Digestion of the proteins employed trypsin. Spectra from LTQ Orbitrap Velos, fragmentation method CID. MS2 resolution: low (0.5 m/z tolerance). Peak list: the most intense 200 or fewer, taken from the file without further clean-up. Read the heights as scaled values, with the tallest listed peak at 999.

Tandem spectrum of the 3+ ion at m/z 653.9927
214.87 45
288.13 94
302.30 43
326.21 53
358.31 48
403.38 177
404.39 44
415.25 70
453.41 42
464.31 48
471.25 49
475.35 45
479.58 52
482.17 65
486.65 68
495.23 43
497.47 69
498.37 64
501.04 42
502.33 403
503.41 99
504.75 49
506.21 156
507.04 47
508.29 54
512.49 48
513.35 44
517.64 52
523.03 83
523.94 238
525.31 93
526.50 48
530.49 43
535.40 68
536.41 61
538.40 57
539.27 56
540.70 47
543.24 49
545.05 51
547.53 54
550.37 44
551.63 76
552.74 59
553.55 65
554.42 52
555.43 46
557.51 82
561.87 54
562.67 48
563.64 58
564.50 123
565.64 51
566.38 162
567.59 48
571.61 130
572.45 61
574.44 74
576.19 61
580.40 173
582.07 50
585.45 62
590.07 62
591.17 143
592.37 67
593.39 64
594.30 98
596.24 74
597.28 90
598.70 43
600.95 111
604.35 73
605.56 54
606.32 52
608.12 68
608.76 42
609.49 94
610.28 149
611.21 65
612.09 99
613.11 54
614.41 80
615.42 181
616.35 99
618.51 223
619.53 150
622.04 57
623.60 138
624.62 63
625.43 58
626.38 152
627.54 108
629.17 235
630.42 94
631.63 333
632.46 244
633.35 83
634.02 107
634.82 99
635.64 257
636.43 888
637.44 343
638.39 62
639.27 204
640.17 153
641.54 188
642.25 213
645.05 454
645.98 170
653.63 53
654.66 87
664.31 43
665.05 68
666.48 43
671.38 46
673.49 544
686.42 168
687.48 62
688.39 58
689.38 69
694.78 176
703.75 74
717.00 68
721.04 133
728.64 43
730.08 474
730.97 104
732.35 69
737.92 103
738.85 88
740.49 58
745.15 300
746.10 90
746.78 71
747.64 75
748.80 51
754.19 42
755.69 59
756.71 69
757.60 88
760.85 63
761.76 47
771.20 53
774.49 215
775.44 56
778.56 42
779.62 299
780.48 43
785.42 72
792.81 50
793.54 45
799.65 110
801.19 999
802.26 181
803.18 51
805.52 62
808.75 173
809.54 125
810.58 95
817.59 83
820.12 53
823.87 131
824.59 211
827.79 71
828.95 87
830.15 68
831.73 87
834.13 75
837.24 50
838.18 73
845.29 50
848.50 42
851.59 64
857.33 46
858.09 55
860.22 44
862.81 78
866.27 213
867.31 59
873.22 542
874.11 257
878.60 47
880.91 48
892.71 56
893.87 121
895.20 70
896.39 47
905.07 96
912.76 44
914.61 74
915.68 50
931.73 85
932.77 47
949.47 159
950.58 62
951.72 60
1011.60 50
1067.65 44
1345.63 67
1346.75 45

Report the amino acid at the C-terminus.
Arginine, symbol R.

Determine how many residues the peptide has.
The peptide has 18 residues.

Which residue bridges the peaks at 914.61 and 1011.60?
With a residue mass of 97.05, proline (P) matches the gap of 96.99.

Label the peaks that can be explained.
288.13 y2; 403.38 y3; 502.33 y4; 615.42 y5; 686.42 y6; 801.19 y7; 914.61 y8; 1011.60 y9; 506.21 y9++; 873.22 y16++; 415.25 b4; 949.47 b9; 523.94 b10++; 580.40 b11++; 1345.63 b13; 673.49 b13++; 730.08 b14++; 779.62 b15++; 721.04 b14-H2O++; 404.39 y3 13C; 503.41 y4 13C; 802.26 y7 13C; 915.68 y8 13C; 950.58 b9 13C; 1346.75 b13 13C

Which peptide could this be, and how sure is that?
TLAENTGM[Oxidation]DPIDALVDLR (firm, 99%)

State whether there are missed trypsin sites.
Zero.

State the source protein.
Thermosome subunit 3 (cct3, Q9HHA2), residues 448 to 465.

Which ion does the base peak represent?
That peak, m/z 801.19, is y7: the last 7 residues (DALVDLR), charge 1+.

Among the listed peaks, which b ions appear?
b4, b9, b10, b11, b13, b14 and b15.